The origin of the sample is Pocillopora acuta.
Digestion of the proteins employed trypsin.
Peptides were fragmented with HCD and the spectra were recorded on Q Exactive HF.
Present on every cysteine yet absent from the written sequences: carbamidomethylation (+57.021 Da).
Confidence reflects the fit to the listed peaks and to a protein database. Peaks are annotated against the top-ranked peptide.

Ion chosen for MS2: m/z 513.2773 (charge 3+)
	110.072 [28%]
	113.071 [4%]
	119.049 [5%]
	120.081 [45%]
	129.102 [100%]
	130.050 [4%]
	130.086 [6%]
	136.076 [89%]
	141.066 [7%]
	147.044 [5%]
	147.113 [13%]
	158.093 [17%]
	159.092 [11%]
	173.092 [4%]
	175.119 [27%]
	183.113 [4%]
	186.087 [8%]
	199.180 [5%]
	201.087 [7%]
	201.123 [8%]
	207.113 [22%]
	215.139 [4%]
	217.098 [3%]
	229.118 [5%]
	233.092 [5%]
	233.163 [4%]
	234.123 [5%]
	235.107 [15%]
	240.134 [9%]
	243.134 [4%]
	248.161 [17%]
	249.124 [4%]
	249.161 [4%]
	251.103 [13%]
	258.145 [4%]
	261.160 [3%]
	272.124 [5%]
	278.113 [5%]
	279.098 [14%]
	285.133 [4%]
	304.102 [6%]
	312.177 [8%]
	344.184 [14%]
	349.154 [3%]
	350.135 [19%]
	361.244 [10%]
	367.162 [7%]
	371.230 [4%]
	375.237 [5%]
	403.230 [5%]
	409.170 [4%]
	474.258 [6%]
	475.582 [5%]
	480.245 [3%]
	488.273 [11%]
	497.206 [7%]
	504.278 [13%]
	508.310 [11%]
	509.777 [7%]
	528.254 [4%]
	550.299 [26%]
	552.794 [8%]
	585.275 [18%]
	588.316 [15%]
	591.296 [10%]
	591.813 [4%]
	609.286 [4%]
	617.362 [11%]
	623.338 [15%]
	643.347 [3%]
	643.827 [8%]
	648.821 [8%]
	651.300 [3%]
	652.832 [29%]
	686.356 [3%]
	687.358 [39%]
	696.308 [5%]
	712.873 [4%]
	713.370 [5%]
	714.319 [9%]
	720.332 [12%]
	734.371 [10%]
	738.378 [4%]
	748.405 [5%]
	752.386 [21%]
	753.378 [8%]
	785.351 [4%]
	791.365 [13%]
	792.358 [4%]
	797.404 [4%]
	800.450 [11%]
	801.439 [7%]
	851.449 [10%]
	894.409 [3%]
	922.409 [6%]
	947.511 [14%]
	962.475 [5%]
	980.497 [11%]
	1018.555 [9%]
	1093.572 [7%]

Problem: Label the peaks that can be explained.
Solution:
175.119: y1 +R
403.230: y3 +VE
550.299: y4 +F
687.358: y5 +H
344.184: y5++
800.450: y6 +I
947.511: y7 +F
474.258: y7++
1018.555: y8 +A
509.777: y8++
648.821: y10++ +DY
712.873: y11++ +K
475.582: y11+++
738.378: b6
158.093: y1-NH3
350.135: int DYA
497.206: int DYAF
110.072: imm. H
120.081: imm. F
136.076: imm. Y
713.370: y11++ isotope

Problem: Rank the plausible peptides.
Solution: LKDYAFIHFVER 0.99
Apparently also in the isolation window: RYAEAEAMIESLR (3+, m/z 513.59): y3 375.237, y4 504.278, y5 617.362, b6 720.332, y6 748.405, b7 791.365, b8 922.409